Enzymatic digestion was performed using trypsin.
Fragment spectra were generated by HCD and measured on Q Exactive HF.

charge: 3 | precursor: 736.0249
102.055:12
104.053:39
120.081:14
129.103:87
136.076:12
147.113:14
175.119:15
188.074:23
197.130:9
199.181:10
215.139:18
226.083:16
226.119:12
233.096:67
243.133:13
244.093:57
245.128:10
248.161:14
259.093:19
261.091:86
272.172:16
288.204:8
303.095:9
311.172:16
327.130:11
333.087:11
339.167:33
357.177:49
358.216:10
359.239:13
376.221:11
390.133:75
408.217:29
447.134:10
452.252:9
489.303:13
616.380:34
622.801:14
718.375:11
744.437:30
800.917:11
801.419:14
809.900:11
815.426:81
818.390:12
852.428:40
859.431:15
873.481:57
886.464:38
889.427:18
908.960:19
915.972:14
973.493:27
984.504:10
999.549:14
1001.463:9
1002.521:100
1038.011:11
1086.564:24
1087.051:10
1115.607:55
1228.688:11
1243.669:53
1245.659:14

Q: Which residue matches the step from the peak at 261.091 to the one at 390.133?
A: The step is 129.042; glutamate (E) has residue mass 129.043 and matches it.

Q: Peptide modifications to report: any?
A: No modifications to list.

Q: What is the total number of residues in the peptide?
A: Residue count: 20.

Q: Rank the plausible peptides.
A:
1. MEEICGGDKPFLAPNDLQTK 0.99

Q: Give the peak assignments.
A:
102.055  immonium E
104.053  immonium M
120.081  immonium F
129.103  y1-H2O
147.113  y1
215.139  int. EI-CO
233.096  a2
243.133  int. EI
245.128  int. PF
248.161  y2
259.093  int. EE
261.091  b2
327.130  int. PND
333.087  int. CGGD
357.177  int. DLQ
376.221  y3
390.133  b3
408.217  y7^2
489.303  y4
718.375  y6
800.917  y15^2
801.419  y15^2+i
815.426  y7
852.428  y16^2
886.464  y8
908.960  y17^2
973.493  y18^2
999.549  y9
1038.011  y19^2
1243.669  y11

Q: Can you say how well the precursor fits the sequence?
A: The theoretical m/z is 736.0221, which gives an error of +3.7 ppm.

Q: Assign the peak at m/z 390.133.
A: Ion: b3. m/z: 390.133. Corresponds to the first 3 residues (MEE), charge 1+.

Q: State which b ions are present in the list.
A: b2 and b3.